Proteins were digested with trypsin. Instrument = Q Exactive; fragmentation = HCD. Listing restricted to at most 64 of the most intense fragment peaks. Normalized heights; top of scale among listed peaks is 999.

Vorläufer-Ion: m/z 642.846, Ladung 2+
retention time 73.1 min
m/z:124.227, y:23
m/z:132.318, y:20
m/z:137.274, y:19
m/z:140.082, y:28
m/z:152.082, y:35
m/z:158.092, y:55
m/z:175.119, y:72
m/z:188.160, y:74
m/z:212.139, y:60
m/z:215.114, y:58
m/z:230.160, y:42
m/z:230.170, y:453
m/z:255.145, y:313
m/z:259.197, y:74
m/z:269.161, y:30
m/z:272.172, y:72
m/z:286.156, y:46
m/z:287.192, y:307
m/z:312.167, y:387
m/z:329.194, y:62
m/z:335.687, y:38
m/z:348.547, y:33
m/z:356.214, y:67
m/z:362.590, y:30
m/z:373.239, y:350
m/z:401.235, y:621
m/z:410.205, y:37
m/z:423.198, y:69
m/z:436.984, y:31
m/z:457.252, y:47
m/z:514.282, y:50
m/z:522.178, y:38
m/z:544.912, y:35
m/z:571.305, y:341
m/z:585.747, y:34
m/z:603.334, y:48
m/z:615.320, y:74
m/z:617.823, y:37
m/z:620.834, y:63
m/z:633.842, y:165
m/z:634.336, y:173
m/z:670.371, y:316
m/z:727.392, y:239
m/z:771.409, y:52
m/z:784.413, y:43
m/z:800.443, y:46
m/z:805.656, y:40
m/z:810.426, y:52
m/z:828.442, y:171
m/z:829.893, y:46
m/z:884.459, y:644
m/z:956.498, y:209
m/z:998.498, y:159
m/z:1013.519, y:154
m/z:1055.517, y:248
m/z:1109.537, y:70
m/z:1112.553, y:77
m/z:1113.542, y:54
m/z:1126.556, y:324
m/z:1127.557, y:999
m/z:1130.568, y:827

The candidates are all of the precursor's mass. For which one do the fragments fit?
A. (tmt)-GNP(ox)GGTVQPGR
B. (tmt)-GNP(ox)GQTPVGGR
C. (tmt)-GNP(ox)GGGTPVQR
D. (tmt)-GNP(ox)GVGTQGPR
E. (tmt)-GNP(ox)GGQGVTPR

D, sequence (tmt)-GNP(ox)GVGTQGPR. Matched b and y ions per candidate: 12 for A, 8 for B, 9 for C, 17 for D and 11 for E.

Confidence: 0.90
Assigned peaks: 158.092 -> y1-NH3, 175.119 -> y1, 230.170 -> cleaved tag, 255.145 -> y2-NH3, 259.197 -> a1, 272.172 -> y2, 287.192 -> b1, 312.167 -> y3-NH3, 329.194 -> y3, 373.239 -> a2, 401.235 -> b2, 457.252 -> y4, 514.282 -> b3, 571.305 -> b4, 615.320 -> y6, 633.842 -> prec-H2O^2+, 634.336 -> prec-NH3^2+, 670.371 -> b5, 727.392 -> b6, 771.409 -> y8, 800.443 -> a7, 810.426 -> b7-H2O, 828.442 -> b7, 884.459 -> y9, 956.498 -> b8, 998.498 -> y10, 1013.519 -> b9